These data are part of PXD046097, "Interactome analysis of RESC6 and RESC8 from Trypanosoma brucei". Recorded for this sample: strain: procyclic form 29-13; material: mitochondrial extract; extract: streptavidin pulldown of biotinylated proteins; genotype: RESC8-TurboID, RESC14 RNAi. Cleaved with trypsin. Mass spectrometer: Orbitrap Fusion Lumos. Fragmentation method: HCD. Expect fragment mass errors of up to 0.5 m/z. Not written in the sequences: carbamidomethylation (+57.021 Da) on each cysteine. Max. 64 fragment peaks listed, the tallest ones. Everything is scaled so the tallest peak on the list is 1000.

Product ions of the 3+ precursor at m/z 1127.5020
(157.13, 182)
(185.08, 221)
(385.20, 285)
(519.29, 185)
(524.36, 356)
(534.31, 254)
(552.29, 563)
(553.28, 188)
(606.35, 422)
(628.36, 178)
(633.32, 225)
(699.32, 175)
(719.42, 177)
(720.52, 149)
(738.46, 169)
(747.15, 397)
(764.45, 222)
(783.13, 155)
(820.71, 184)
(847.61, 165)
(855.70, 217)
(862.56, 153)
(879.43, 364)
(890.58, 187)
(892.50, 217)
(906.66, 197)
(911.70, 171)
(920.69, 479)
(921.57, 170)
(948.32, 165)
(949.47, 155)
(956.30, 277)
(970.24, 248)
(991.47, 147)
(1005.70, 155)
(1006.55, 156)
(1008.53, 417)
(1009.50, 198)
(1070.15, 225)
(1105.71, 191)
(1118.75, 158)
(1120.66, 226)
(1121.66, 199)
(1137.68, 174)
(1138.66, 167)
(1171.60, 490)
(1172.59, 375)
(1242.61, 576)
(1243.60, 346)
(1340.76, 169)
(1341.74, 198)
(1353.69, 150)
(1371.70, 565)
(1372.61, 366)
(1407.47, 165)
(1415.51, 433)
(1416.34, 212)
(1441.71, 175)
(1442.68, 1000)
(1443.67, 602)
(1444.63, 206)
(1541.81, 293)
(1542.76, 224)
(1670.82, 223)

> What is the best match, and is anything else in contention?
#1 ALETHPDQGGNKEDFAEVAEAYECLSNEEK 0.99

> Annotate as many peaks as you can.
519.29 = y4, 606.35 = y5, 719.42 = y6, 879.43 = y7, 1008.53 = y8, 1171.60 = y9, 1242.61 = y10, 1371.70 = y11, 1442.68 = y12, 1541.81 = y13, 1670.82 = y14, 1415.51 = y25(2+), 185.08 = b2, 552.29 = b5, 764.45 = b7, 892.50 = b8, 1006.55 = b10, 1120.66 = b11, 747.15 = b14(2+), 820.71 = b15(2+), 920.69 = b17(2+), 970.24 = b18(2+), 1005.70 = b19(2+), 1070.15 = b20(2+), 1105.71 = b21(2+), 991.47 = y8-NH3, 1353.69 = y11-H2O, 534.31 = b5-H2O, 157.13 = a2, 524.36 = a5, 862.56 = y15-H2O(2+) or y7-NH3, 911.70 = b17-H2O(2+) or y24(3+), 553.28 = b5 isotope, 1009.50 = y8 isotope, 1121.66 = b11 isotope, 1172.59 = y9 isotope, 1243.60 = y10 isotope, 1372.61 = y11 isotope, 1443.67 = y12 isotope, 1542.76 = y13 isotope